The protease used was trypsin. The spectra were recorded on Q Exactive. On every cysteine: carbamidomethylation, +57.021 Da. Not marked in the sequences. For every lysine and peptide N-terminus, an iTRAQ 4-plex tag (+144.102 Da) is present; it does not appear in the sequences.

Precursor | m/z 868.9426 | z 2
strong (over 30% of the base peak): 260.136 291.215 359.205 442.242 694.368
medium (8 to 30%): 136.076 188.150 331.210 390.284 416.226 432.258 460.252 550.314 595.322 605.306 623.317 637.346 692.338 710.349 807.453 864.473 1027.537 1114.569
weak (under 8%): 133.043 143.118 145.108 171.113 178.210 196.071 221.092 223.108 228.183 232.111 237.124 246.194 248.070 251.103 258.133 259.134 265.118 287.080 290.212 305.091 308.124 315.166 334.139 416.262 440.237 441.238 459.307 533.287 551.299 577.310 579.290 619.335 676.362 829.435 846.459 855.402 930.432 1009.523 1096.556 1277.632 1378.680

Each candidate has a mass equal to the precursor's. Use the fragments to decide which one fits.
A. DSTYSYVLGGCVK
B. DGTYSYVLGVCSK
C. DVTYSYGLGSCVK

C fits best. Matched b and y ion counts: 4 for A, 6 for B and 17 for C.

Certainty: 99%
Peak assignments: 291.215 y1, 390.284 y2, 550.314 y3, 637.346 y4, 694.368 y5, 807.453 y6, 864.473 y7, 1027.537 y8, 1114.569 y9, 1277.632 y10, 1378.680 y11, 260.136 b1, 359.205 b2, 460.252 b3, 623.317 b4, 710.349 b5, 930.432 b7, 533.287 y3-NH3, 619.335 y4-H2O, 676.362 y5-H2O, 846.459 y7-H2O, 1009.523 y8-H2O, 1096.556 y9-H2O, 442.242 b3-H2O, 605.306 b4-H2O, 692.338 b5-H2O, 855.402 b6-H2O, 331.210 a2, 432.258 a3, 595.322 a4, 143.118 internal GL-CO, 171.113 internal GL, 221.092 internal YG, 223.108 internal YS-CO, 237.124 internal TY-CO, 248.070 internal SC, 251.103 internal YS, 265.118 internal TY, 287.080 internal GSC-H2O, 305.091 internal GSC, 308.124 internal SYG, 315.166 internal GLGS, 133.043 imm(C(cam)), 136.076 imm(Y), 145.108 tag ion